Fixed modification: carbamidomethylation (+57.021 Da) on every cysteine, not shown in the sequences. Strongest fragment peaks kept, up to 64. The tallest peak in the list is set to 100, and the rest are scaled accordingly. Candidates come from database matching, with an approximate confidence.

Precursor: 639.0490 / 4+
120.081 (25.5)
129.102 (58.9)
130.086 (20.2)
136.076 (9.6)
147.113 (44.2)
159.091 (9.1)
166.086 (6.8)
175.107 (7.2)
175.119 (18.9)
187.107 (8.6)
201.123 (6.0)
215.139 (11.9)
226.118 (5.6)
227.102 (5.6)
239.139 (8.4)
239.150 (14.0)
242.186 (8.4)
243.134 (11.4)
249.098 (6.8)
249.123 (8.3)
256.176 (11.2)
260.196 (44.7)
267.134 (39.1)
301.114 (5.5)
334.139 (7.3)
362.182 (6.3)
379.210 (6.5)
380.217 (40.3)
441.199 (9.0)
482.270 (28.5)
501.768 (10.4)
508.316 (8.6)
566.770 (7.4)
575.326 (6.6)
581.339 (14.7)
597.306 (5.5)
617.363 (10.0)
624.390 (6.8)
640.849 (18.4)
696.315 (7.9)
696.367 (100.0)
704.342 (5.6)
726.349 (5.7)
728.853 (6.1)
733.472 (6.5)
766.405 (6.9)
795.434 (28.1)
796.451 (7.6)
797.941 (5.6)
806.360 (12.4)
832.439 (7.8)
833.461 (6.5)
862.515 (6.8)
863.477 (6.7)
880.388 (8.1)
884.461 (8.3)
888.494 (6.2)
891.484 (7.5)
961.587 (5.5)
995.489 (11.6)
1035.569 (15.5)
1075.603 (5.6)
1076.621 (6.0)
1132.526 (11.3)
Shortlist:
#1 VRPEVDVM(+15.99)CTAFHDNEETFLK, almost certain, 99%
Mods: oxidation on M8
Chemical formula: C110H169N29O37S2
Theoretical neutral mass: 2552.1676 Da
Mass error: -0.3 ppm
Bond coverage: 12 of 20
Protein match: Albumin (ALB, P02768)
Residues: 140-160
Protein's organism: Homo sapiens
Order taken from the database: V1-R2, P3-E4, T10-F12, H13-N15, T18-F19
Interpreted peaks: b2-NH3^2 at 120.081, y1-H2O at 129.102, y1-NH3 at 130.086, y1 at 147.113, internal PE at 227.102, b2-NH3 at 239.150, y2-H2O at 242.186, internal TF at 249.123, b2 at 256.176, y2 at 260.196, internal PEVD at 441.199, b4 at 482.270, y4 at 508.316, y9^2 at 566.770, b5 at 581.339, b6 at 696.367, y12^2 at 726.349, y6 at 766.405, b7 at 795.434, y13^2 at 806.360, y9 at 1132.526

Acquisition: Sampled organism(s): Homo sapiens. Recorded for this sample: clinical group: histologically normal; time: fetal; material: gut; extract: basic reversed-phase peptide fractionation; method: basic reversed-phase fractionation, LTQ Orbitrap Elite; fraction: 09. The method of fragmentation was HCD.